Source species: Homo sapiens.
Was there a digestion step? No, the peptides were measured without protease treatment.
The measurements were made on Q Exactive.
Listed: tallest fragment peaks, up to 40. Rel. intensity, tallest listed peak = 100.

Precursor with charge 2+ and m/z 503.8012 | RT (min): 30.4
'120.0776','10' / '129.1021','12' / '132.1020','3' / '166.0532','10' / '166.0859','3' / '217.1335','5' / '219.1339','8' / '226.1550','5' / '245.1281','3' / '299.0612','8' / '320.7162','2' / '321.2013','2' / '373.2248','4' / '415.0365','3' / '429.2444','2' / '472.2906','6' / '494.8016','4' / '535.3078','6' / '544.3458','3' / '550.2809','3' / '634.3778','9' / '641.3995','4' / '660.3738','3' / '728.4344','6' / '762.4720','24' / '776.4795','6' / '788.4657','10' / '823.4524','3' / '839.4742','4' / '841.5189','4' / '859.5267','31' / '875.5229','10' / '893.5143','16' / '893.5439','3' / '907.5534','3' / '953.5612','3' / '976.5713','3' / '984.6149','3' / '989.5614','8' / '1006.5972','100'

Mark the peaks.
132.10 = y1, 219.13 = y2, 535.31 = y5, 634.38 = y6, 762.47 = y7, 859.53 = y8, 245.13 = b2, 373.22 = b3, 472.29 = b4, 660.37 = b6, 788.47 = b7, 841.52 = y8-H2O, 429.24 = b8-H2O++, 217.13 = a2, 1006.60 = prec, 641.40 = int. PKVSTK

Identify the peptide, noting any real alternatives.
  FPKVSTKSL, 0.99

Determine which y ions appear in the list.
y1, y2, y5, y6, y7 and y8.

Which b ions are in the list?
b2, b3, b4, b6 and b7.